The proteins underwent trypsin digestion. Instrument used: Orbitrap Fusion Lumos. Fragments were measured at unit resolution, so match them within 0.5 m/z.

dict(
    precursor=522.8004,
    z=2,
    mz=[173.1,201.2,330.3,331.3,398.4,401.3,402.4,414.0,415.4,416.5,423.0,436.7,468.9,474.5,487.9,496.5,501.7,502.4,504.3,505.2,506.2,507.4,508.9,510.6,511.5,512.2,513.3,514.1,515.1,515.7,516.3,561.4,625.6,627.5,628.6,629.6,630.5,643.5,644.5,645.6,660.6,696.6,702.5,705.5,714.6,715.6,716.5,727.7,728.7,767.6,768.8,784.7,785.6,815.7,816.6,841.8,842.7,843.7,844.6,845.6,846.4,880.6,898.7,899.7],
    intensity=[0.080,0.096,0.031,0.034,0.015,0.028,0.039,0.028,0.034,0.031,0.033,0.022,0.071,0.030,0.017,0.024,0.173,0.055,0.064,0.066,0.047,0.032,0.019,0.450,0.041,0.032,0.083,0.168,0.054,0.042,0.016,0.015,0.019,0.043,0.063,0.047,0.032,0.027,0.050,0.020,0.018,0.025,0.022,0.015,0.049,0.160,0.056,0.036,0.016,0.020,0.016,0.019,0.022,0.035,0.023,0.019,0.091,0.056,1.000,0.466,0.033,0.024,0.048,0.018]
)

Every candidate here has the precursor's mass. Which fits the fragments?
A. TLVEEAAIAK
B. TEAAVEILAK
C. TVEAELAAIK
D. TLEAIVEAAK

C, i.e. TVEAELAAIK. Number of matched b and y ions: 6 for A, 3 for B, 14 for C and 4 for D.

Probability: 99%
Fragment annotation:
- 173.1: a2
- 201.2: b2
- 330.3: b3
- 331.3: y3
- 401.3: b4
- 402.4: y4
- 514.1: parent-H2O++
- 627.5: y6-NH3
- 643.5: b6
- 644.5: y6
- 645.6: y6 isotope
- 696.6: b7-H2O
- 714.6: b7
- 715.6: y7
- 716.5: y7 isotope
- 785.6: b8
- 844.6: y8
- 845.6: y8 isotope
- 880.6: b9-H2O
- 898.7: b9
- 899.7: b9 isotope